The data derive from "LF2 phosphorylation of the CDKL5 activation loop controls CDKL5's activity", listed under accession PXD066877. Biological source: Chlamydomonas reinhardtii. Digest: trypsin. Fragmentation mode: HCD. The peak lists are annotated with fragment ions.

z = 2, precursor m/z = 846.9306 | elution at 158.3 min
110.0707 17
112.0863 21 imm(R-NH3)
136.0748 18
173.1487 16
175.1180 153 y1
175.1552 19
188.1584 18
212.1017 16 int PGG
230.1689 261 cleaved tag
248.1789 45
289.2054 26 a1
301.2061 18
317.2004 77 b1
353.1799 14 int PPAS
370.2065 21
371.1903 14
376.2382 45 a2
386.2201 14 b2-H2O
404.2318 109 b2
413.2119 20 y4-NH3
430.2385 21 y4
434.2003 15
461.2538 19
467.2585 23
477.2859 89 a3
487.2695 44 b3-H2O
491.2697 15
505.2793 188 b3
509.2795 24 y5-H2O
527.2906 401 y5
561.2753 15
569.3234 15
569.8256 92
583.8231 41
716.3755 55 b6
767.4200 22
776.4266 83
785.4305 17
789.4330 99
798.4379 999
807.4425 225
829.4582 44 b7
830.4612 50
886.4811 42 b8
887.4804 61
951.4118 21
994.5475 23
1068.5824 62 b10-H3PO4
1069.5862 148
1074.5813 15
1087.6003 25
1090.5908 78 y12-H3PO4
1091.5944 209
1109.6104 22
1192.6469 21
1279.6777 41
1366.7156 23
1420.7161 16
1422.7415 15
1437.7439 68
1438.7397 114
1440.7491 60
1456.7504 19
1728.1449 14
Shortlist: {"(tmt)-SSTPGGLGLS(ph)PPASR": "firm"}
Modified residues: a TMT 6/10/11-plex tag on the N-terminus and phosphorylation on S10 | Formula: C66[13C]4H119N19[15N]O26P | Bonds covered: 9 of 14 | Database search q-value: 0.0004 | Protein: Uncharacterized protein (CHLRE_12g486650v5, A0A2K3D2F4) | Residues: 446-460 | Organism: Chlamydomonas reinhardtii | Precursor neutral mass: 1691.847 Da